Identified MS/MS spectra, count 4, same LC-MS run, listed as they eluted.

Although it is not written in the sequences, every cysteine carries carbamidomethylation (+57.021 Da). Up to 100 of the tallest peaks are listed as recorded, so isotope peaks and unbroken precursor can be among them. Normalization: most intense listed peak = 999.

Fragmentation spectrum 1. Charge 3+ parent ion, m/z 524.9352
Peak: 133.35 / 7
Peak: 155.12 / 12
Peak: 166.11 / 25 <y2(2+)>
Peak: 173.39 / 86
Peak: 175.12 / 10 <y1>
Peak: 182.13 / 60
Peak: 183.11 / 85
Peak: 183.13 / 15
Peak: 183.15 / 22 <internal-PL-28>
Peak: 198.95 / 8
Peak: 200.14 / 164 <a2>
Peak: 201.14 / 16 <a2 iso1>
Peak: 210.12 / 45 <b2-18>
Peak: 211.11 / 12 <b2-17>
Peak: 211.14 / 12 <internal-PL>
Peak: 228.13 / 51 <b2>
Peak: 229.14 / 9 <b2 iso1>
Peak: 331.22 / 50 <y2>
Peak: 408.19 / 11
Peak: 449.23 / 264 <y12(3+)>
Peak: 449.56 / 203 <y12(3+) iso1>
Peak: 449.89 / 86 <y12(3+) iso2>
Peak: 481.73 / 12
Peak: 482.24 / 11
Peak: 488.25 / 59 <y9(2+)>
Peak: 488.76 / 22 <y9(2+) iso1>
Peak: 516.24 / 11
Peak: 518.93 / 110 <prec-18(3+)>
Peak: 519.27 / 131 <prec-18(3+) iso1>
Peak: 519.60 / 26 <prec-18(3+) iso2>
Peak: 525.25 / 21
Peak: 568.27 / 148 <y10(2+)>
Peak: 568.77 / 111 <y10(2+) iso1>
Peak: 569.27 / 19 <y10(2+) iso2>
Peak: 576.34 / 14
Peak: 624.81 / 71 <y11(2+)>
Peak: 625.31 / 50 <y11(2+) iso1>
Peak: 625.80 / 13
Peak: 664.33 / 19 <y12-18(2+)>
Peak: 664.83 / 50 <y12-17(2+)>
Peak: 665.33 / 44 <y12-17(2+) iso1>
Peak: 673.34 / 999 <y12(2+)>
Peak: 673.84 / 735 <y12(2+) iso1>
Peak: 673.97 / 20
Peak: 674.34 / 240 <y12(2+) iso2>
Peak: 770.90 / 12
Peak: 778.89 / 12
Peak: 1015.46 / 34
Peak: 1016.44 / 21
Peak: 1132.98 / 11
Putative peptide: QVPLCGNSIGTDRR - fairly high, 90%

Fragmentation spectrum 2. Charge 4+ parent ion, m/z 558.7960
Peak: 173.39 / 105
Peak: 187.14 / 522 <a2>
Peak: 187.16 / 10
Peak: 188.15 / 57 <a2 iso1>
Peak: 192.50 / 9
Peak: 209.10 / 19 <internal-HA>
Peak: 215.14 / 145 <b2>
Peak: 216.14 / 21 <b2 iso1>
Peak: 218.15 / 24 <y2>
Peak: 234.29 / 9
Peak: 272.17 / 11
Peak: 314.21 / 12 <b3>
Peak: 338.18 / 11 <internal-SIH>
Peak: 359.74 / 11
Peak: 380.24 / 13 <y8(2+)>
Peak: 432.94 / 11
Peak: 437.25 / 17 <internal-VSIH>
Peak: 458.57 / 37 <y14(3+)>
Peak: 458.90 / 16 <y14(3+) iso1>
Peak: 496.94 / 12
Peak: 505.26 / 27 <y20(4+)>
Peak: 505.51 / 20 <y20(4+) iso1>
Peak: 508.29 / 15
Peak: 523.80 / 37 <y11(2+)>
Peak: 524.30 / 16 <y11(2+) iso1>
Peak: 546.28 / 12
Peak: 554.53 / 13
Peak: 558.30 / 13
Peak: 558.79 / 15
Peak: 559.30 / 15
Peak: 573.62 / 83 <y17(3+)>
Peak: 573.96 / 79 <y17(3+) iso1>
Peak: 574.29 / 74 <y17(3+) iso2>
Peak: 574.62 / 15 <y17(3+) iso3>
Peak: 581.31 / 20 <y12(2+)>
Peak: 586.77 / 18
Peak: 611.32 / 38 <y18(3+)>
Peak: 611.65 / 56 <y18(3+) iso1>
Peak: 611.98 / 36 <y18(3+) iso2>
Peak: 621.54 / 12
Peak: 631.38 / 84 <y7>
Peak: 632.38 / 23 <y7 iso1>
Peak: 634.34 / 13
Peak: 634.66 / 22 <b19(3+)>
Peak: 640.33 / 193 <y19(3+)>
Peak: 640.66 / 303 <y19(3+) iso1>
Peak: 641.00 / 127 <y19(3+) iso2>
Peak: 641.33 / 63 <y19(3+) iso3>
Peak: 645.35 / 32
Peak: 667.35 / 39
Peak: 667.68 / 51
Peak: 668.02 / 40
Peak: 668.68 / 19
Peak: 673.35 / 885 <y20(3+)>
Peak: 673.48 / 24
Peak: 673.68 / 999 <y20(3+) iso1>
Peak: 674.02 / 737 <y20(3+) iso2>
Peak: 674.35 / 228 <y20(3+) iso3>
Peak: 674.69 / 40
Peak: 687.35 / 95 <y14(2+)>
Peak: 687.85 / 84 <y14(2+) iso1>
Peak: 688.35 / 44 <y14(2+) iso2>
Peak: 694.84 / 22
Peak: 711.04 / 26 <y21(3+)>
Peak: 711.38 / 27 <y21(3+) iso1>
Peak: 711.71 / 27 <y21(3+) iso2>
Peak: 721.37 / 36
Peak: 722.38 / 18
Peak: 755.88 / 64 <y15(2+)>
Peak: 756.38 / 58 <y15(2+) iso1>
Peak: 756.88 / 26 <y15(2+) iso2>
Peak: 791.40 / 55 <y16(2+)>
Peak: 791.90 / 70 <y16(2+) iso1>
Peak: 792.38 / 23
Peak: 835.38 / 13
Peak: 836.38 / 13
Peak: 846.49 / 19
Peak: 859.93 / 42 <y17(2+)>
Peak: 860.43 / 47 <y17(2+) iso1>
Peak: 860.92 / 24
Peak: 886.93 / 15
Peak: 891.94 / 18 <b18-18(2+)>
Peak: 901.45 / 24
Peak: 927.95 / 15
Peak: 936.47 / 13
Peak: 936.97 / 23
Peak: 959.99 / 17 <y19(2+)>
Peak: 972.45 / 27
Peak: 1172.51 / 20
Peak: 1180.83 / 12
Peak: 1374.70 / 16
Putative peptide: TIVSIHAHPDDEASKGAATIAK - high, 99%

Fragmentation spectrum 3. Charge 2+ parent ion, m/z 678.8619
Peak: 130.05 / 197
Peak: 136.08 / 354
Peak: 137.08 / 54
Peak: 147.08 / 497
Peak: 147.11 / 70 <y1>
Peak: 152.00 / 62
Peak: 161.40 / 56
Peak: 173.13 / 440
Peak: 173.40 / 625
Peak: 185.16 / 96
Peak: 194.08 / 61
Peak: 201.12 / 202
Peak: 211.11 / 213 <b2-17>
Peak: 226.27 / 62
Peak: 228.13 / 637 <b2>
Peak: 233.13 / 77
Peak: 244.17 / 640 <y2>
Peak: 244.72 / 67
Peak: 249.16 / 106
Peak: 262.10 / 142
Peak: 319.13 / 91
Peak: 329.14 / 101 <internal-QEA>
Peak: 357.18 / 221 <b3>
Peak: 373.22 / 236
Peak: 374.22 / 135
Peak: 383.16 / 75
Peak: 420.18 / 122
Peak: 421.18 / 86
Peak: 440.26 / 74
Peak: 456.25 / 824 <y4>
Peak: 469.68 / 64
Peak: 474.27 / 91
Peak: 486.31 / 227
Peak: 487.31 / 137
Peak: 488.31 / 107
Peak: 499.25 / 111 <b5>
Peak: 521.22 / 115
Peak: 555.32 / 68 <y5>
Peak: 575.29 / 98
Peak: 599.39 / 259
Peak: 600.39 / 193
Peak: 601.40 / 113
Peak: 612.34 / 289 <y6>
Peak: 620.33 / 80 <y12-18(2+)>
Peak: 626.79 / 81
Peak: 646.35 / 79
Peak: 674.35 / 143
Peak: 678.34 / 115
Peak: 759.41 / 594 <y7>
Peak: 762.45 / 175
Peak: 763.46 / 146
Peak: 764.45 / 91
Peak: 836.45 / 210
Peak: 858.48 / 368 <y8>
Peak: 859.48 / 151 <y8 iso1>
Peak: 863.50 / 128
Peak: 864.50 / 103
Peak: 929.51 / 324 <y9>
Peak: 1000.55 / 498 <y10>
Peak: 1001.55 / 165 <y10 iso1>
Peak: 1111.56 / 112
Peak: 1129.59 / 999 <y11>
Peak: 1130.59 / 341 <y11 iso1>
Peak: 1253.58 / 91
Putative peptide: VQEAAVFGVPDPK - high, 99%
Probable second peptide in the scan: VSVVHDDGTEETYLLPTR (3+, m/z 677.67): 373.22 y3, 486.31 y4, 599.39 y5, 762.45 y6, 863.50 y7

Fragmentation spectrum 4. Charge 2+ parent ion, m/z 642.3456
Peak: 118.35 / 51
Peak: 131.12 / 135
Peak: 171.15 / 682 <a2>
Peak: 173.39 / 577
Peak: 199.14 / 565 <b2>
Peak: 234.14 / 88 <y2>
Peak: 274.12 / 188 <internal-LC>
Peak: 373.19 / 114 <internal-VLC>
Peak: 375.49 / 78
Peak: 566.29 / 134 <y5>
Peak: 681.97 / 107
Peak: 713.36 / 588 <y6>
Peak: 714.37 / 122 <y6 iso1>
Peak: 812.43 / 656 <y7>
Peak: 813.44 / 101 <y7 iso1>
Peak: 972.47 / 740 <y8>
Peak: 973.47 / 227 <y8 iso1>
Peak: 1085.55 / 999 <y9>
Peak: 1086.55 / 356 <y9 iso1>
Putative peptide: VVLCVFNFASK - high, 99%

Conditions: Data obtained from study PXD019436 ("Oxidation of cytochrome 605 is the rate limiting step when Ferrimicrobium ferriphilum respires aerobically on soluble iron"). Species of origin: Ferrimicrobium acidiphilum DSM 19497. Sample details: run type: fraction series; strain: DSM 19497; material: cells; fraction: basic reverse phase fraction 07. Cleaved with trypsin. Fragment spectra were generated by HCD and measured on Orbitrap Fusion.